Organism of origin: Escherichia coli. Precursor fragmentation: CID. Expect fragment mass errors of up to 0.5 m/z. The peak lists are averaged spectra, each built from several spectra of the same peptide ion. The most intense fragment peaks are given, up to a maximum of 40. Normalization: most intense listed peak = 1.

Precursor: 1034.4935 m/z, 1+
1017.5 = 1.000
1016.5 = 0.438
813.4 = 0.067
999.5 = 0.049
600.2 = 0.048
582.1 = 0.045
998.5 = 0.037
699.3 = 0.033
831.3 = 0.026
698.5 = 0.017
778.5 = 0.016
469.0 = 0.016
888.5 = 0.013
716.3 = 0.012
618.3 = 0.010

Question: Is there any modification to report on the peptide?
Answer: Yep: carbamidomethylation on C3.

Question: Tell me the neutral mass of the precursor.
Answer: 1033.486 Da. Working: subtract the proton mass 1.00728 from the m/z, then multiply by 1.

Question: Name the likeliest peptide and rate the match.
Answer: QQC[Carbamidomethyl]SLVDGK (prob. 0.99)

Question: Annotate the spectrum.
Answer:
b7-H2O: 813.4
b7: 831.3
prec-H2O: 1016.5
prec-NH3: 1017.5

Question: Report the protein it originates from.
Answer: Glucose-1-phosphatase (agp, P19926), residues 200 to 208.

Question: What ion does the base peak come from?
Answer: The peak at m/z 1017.5 is assigned to prec-NH3, which represents the whole peptide after loss of ammonia.

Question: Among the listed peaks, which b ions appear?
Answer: b7.